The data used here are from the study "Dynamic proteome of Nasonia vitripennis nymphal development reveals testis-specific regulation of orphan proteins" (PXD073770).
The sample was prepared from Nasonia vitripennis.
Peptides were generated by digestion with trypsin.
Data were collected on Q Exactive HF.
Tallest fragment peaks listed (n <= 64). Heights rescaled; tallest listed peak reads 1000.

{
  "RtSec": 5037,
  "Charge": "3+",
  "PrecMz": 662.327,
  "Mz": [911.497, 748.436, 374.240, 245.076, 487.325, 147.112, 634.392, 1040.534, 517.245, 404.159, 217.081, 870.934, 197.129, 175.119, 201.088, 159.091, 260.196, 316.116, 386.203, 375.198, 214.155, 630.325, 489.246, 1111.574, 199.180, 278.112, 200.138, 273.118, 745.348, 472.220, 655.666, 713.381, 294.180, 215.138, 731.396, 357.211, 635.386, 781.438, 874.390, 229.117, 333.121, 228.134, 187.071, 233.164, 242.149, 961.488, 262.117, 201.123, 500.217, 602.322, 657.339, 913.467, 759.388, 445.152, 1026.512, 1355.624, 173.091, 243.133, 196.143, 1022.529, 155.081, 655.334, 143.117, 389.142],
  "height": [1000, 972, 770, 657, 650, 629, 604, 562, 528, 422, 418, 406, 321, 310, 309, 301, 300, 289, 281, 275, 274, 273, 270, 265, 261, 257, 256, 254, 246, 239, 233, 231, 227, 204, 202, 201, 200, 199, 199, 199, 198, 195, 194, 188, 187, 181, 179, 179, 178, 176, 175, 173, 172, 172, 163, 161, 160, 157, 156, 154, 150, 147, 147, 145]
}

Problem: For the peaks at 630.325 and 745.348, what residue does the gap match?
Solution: Measured gap 115.023 versus residue mass 115.027: a match to aspartate (D).

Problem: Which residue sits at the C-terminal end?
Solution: K (lysine).

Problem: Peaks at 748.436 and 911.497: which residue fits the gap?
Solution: Gap 163.061: tyrosine (Y), residue mass 163.063.

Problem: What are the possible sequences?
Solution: MSNALIDEAEYNFINIK (prob. 99%)

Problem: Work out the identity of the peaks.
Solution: y1 (147.112); int(EA-CO) (173.091); int(IN-CO) (200.138); int(EA) (201.088); int(ID-CO) (201.123); int(DE-CO) (217.081); int(IN) (228.134); int(ID) (229.117); int(DE) (245.076); y2 (260.196); int(NF) (262.117); int(SNA) (273.118); int(YN) (278.112); int(DEA) (316.116); b3 (333.121); y3-NH3 (357.211); y3 (374.240); int(NFI) (375.198); int(SNAL) (386.203); b4 (404.159); int(DEAE) (445.152); y4 (487.325); a5 (489.246); b5-NH3 (500.217); b5 (517.245); b6 (630.325); y5 (634.392); y6-NH3 (731.396); b7 (745.348); y6 (748.436); b8 (874.390); y7 (911.497); y8-H2O (1022.529); y8 (1040.534); y9 (1111.574); y11 (1355.624)

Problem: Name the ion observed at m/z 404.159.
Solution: The annotation at m/z 404.159 is b4, which stands for the first 4 residues (MSNA), charge 1+.

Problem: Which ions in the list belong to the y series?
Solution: y1, y2, y3, y4, y5, y6, y7, y8, y9 and y11.

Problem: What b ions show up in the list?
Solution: b3, b4, b5, b6, b7 and b8.